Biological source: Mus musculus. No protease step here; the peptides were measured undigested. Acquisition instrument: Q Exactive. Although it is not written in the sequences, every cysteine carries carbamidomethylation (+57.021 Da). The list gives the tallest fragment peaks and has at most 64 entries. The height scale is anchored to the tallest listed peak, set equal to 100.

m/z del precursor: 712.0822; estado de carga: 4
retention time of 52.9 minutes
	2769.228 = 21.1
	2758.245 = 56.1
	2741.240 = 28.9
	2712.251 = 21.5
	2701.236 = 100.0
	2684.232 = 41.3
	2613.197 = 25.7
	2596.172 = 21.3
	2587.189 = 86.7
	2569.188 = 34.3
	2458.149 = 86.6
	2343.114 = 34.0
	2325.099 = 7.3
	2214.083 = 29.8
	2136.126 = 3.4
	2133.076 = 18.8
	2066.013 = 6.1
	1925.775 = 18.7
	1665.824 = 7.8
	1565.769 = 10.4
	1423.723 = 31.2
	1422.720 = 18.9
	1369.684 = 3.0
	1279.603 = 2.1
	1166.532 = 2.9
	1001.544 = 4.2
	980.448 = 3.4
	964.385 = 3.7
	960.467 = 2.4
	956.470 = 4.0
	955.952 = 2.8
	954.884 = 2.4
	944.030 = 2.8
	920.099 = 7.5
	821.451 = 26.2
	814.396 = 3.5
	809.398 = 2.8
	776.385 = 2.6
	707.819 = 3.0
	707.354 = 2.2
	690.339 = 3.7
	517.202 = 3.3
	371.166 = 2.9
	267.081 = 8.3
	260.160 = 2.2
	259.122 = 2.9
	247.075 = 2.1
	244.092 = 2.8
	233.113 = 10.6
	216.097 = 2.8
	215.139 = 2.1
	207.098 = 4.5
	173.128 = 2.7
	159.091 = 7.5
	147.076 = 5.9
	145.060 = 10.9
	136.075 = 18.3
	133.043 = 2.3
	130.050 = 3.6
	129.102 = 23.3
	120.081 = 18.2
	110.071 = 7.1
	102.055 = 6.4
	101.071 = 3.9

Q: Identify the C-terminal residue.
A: D (aspartate).

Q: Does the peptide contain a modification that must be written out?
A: No modification to report.

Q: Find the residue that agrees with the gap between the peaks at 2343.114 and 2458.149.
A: The step is 115.035; aspartate (D) has residue mass 115.027 and matches it.

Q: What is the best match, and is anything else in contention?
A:
1) SGNEDEFRDMVTRCNNVGVRIYVD, very strong

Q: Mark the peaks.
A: 233.113 [y2], 821.451 [y7], 1565.769 [y13], 955.952 [y16(2+)], 2214.083 [y18], 2343.114 [y19], 2458.149 [y20], 2587.189 [y21], 2701.236 [y22], 2758.245 [y23], 920.099 [y23(3+)], 145.060 [b2], 1925.775 [b16], 2613.197 [b22], 2712.251 [b23], 2325.099 [y19-H2O], 2569.188 [y21-H2O], 2684.232 [y22-NH3], 2741.240 [y23-NH3], 517.202 [b9-NH3(2+)], 954.884 [b16-NH3(2+)], 2596.172 [b22-NH3], 707.819 [precursor-NH3(4+)], 216.097 [internal-NE-CO], 244.092 [internal-NE], 247.075 [internal-DM], 102.055 [imm. E], 120.081 [imm. F], 133.043 [imm. C(cam)], 136.075 [imm. Y]

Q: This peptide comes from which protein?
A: Pancreatic alpha-amylase 2a5 (Amy2a5, P00688), residues 88 to 111 (not unique: other genes encoding it, 3).

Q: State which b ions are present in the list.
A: b2, b16, b22 and b23.